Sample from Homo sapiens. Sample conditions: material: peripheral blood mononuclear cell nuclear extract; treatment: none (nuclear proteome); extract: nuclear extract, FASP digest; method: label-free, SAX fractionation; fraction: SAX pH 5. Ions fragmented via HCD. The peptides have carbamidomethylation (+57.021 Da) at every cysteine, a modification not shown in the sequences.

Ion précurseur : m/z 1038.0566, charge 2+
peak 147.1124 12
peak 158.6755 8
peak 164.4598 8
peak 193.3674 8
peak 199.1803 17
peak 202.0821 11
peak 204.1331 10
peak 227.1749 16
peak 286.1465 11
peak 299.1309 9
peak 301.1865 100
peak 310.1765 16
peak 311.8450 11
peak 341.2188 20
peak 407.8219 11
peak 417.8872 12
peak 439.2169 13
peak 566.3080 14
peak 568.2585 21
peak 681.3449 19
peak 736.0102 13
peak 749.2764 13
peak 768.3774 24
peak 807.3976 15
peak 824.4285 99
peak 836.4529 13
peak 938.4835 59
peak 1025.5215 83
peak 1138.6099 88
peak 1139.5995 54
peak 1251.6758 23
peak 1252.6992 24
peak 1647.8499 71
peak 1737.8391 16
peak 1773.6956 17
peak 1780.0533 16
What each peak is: 147.1124 (y1); 310.1765 (y2); 439.2169 (y3); 568.2585 (y4); 681.3449 (y5); 768.3774 (y6); 938.4835 (y8); 1025.5215 (y9); 1138.6099 (y10); 1251.6758 (y11); 1647.8499 (y15); 227.1749 (b2); 341.2188 (b3); 824.4285 (b8); 807.3976 (b8-NH3); 199.1803 (a2); 202.0821 (int NS)
Rank 1: ILNSPGNQILSGLSIEEYK (very high)
Formula: C92H151N23O31
Theoretical neutral mass: 2074.0946 Da
Mass error: +1.9 ppm
Matched intensity: 62%
Protein match: cGMP-specific 3',5'-cyclic phosphodiesterase (PDE5A, O76074)
Order not shown by the fragments: P5-Q8, G12-L13